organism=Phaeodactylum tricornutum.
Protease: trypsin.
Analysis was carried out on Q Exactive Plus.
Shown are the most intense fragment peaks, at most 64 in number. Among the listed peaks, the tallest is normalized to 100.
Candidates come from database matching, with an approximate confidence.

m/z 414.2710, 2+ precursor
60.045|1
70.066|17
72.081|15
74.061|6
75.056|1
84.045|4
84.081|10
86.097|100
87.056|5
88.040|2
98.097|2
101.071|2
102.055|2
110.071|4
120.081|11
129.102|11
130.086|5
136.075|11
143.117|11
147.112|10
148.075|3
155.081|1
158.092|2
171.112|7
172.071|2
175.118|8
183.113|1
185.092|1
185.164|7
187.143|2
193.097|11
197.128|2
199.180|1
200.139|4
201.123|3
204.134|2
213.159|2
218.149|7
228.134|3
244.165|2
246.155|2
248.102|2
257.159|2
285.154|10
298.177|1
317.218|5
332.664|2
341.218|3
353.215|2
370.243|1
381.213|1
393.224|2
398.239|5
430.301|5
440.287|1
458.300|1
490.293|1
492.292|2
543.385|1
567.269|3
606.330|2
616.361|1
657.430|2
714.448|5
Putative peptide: LGNILVAK
Posterior probability: 0.99
Modifications: none | Chemical formula: C38H70N10O10 | Precursor error: -0.2 ppm | Matched intensity: 67% | Cleavages seen: 7 of 7 | From protein: Uncharacterized protein (PHATRDRAFT_35460, B7FYK3) | Taxon: Phaeodactylum tricornutum | Order not shown by the fragments: none
Fragment ions:
147.11: y1
218.15: y2
317.22: y3
430.30: y4
543.39: y5
657.43: y6
714.45: y7
171.11: b2
285.15: b3
398.24: b4
129.10: y1-H2O
130.09: y1-NH3
200.14: y2-H2O
201.12: y2-NH3
381.21: b4-NH3
143.12: a2
257.16: a3
370.24: a4
172.07: int(GN)
185.16: int(LV-CO)
213.16: int(LV)
228.13: int(NI)
341.22: int(NIL)
440.29: int(NILV)
72.08: V immonium
84.08: K-NH3 immonium
86.10: L/I immonium
87.06: N immonium